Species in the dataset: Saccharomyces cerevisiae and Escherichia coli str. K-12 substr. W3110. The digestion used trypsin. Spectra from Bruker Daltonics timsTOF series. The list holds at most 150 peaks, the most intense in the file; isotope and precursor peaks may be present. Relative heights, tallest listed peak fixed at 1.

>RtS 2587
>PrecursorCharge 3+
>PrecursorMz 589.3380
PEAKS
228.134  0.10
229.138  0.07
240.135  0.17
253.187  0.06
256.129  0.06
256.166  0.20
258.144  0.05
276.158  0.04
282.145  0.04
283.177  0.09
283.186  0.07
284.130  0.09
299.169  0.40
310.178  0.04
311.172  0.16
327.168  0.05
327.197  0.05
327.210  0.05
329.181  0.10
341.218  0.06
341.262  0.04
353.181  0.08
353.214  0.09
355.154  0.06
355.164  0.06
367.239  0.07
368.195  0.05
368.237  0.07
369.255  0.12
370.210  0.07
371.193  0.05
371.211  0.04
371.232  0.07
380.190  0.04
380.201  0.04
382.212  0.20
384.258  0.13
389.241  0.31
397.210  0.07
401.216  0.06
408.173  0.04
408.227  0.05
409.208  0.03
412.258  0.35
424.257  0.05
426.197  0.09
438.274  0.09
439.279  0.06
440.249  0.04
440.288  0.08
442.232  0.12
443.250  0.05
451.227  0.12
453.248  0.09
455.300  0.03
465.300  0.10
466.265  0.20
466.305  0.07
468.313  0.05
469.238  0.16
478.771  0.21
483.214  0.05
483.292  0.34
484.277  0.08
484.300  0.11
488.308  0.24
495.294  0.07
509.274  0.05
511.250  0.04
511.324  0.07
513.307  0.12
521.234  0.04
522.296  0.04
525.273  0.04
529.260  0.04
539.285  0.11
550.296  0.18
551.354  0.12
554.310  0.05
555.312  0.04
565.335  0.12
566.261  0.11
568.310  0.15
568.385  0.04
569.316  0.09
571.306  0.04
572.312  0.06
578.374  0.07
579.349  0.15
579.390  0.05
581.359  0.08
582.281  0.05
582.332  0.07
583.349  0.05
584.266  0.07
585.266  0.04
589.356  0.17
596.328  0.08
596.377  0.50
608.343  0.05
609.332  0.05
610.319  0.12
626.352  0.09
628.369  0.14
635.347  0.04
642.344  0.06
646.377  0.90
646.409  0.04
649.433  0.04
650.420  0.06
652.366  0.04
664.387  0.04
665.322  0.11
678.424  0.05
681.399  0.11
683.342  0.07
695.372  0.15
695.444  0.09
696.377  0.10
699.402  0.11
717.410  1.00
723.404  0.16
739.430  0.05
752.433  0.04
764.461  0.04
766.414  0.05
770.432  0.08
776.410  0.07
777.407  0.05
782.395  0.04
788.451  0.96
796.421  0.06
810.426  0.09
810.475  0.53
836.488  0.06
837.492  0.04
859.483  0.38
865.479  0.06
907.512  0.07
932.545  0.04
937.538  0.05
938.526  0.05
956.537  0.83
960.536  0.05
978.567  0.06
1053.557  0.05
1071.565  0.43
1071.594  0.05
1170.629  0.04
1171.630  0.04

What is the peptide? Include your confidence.
ALAINLVDPAAAGTVIEK
ID confidence: very strong
Alternatives: n/a

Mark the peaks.
228.134 = internal IN, 240.135 = internal PAA, 256.166 = b3+, 258.144 = y2-H2O+, 276.158 = y2+, 299.169 = internal AIN, 311.172 = internal PAAA, 329.181 = internal AGTV, 341.218 = internal INL, 355.164 = internal DPAA, 368.195 = internal PAAAG, 369.255 = b4+, 371.232 = y3-H2O+, 389.241 = y3+, 412.258 = internal LAIN, 440.288 = internal INLV, 442.232 = internal NLVD, 443.250 = internal TVIE, 455.300 = a5+, 466.265 = b5-NH3+, 469.238 = internal PAAAGT, 478.771 = y10++, 483.292 = b5+, 484.300 = b5+ isotope, 488.308 = y4+, 568.385 = a6+, 578.374 = b6-H2O+, 579.349 = b6-NH3+, 596.377 = b6+, 628.369 = y6-H2O+, 646.377 = y6+, 678.424 = b7-NH3+, 695.444 = b7+, 699.402 = y7-H2O+, 717.410 = y7+, 770.432 = y8-H2O+, 788.451 = y8+, 810.475 = b8+, 859.483 = y9+, 907.512 = b9+, 938.526 = y10-H2O+, 956.537 = y10+, 960.536 = b10-H2O+, 978.567 = b10+, 1053.557 = y11-H2O+, 1071.565 = y11+, 1170.629 = y12+, 1171.630 = y12+ isotope

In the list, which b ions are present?
b3, b4, b5, b6, b7, b8, b9 and b10.

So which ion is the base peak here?
m/z 717.410 is y7+: the last 7 residues (AGTVIEK), charge 1+.